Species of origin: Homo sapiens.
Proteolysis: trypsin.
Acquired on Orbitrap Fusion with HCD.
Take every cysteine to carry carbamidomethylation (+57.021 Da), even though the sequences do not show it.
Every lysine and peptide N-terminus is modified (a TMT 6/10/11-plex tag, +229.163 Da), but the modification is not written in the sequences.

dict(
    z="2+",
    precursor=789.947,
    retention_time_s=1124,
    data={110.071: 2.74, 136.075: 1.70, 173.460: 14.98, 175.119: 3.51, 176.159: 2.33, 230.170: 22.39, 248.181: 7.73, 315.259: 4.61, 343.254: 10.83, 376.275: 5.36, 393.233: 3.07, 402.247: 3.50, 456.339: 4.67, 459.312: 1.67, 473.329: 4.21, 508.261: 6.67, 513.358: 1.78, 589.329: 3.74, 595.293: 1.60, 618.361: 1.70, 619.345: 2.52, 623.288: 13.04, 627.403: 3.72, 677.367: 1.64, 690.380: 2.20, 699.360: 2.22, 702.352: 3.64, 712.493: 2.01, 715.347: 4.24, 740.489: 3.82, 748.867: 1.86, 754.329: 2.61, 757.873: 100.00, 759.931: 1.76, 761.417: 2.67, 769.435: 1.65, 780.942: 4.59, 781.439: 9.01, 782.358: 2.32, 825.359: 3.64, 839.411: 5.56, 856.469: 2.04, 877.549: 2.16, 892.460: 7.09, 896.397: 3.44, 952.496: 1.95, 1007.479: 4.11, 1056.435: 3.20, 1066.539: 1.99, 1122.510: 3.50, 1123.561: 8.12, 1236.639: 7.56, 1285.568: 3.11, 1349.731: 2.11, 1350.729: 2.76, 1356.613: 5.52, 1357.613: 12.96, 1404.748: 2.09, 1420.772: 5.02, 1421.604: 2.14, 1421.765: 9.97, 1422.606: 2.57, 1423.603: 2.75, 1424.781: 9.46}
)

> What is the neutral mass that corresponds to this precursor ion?
Subtract 1.00728 from the m/z and multiply the result by 2: 1577.879 Da.

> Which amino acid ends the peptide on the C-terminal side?
Arginine (R)

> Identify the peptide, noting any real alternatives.
LIGNIHGNEVAGR
Reliability: 99%

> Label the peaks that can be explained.
175.119: y1+; 402.247: y4+; 702.352: y7+; 839.411: y8+; 952.496: y9+; 1066.539: y10+; 1123.561: y11+; 1236.639: y12+; 343.254: b1+; 456.339: b2+; 513.358: b3+; 627.403: b4+; 740.489: b5+; 877.549: b6+; 589.329: b9++; 315.259: a1+; 712.493: a5+; 780.942: p-H2O++; 781.439: p-NH3++; 110.071: immonium H; 230.170: tag ion

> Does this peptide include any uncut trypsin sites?
Zero missed sites.

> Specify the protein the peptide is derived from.
Carboxypeptidase Z (CPZ, Q66K79), residues 243 to 255.

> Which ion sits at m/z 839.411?
The signal at m/z 839.411 corresponds to y8+, namely the last 8 residues (HGNEVAGR), charge 1+.